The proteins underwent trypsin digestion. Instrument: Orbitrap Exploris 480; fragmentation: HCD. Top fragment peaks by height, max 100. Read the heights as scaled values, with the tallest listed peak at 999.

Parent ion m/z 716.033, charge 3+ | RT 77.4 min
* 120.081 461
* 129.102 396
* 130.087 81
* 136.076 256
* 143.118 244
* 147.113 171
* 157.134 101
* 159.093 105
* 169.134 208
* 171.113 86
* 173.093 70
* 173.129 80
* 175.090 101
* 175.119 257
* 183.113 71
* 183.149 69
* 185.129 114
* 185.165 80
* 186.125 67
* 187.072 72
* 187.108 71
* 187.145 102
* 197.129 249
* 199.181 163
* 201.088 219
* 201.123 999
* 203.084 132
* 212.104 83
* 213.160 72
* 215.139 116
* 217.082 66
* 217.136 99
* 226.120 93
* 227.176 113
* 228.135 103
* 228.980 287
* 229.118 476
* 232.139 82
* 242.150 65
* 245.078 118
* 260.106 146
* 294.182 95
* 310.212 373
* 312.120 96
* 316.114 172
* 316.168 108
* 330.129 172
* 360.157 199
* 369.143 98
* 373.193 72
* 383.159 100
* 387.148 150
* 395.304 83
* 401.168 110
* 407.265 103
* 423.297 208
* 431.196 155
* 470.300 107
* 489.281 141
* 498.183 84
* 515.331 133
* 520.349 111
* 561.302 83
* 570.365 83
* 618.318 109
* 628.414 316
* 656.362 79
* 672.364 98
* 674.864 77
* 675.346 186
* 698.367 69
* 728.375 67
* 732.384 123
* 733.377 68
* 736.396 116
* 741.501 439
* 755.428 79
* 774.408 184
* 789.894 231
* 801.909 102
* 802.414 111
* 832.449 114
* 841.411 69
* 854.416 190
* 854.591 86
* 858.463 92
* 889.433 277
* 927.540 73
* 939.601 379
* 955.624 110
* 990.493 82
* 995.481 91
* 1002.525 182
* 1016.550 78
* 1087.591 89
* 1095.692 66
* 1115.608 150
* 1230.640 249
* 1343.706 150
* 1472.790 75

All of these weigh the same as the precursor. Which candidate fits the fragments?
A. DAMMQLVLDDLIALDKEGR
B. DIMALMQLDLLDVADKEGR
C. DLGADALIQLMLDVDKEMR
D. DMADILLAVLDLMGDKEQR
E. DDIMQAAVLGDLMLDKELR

Choose B, DIMALMQLDLLDVADKEGR. Matched b and y ions: 4 for A, 17 for B, 2 for C, 2 for D and 2 for E.

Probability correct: 0.99
What each peak is: [(175.119, "y1"), (232.139, "y2"), (489.281, "y4"), (675.346, "y6"), (774.408, "y7"), (889.433, "y8"), (1002.525, "y9"), (1115.608, "y10"), (1230.640, "y11"), (1343.706, "y12"), (672.364, "y12 2+"), (736.396, "y13 2+"), (801.909, "y14 2+"), (858.463, "y15 2+"), (229.118, "b2"), (360.157, "b3"), (431.196, "b4"), (201.123, "a2"), (316.168, "internal IMA"), (373.193, "internal LMQ"), (401.168, "internal DVAD"), (802.414, "y14 2+ M+1")]